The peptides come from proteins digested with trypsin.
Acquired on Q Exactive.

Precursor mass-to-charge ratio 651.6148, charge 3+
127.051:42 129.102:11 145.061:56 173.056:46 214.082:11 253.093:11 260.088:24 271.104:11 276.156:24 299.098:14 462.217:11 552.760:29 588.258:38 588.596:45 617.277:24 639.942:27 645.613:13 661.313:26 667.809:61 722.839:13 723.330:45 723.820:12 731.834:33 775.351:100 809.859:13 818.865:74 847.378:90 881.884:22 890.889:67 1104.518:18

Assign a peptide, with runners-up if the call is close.
GDSGSSQTEGEEKAQGEEK
Estimated probability: 0.99

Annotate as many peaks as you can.
276.156 -> y2, 462.217 -> y4, 661.313 -> y6, 1104.518 -> y10, 552.760 -> y10²⁺, 617.277 -> y11²⁺, 667.809 -> y12²⁺, 731.834 -> y13²⁺, 775.351 -> y14²⁺, 818.865 -> y15²⁺, 847.378 -> y16²⁺, 890.889 -> y17²⁺, 173.056 -> b2, 260.088 -> b3, 129.102 -> y1-H2O, 722.839 -> y13-H2O²⁺, 723.330 -> y13-NH3²⁺, 809.859 -> y15-H2O²⁺, 881.884 -> y17-H2O²⁺, 299.098 -> b4-H2O, 145.061 -> a2, 645.613 -> precursor-H2O³⁺

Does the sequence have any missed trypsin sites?
1; cleavage was missed after K13.